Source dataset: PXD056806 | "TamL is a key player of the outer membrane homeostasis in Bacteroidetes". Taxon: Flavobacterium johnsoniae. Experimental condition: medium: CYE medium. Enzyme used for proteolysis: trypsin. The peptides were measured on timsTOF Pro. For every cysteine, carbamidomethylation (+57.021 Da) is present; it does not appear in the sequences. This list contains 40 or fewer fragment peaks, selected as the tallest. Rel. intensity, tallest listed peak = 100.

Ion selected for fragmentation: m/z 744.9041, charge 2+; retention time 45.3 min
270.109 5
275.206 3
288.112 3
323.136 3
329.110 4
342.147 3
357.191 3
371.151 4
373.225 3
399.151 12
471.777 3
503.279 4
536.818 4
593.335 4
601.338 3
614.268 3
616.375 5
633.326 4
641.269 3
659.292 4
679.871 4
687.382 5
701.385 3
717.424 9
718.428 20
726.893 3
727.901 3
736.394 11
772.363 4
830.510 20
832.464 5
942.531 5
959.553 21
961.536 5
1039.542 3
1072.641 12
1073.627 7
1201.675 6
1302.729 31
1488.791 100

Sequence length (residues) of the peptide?
13 residues long.

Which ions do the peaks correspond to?
y2 +KK 275.206; y5 +LNN 616.375; y6 +T 717.424; y7 +I 830.510; y8 +E 959.553; y9 +I 1072.641; y9(2+) 536.818; y10 +E 1201.675; y10(2+) 601.338; y11 +T 1302.729; y12(2+) +A 687.382; b6 659.292; b7 +I 772.363; y8-NH3 942.531; b3-H2O 270.109; b4-H2O 399.151; b6-H2O 641.269; precursor-NH3(2+) 736.394; precursor 1488.791

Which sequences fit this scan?
- DATEIEITLNNKK 99%

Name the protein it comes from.
Do/DeqQ family serine protease (SAMN05444388_102658, A0A1M5JSQ4), residues 125 to 137.

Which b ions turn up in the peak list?
b6 and b7.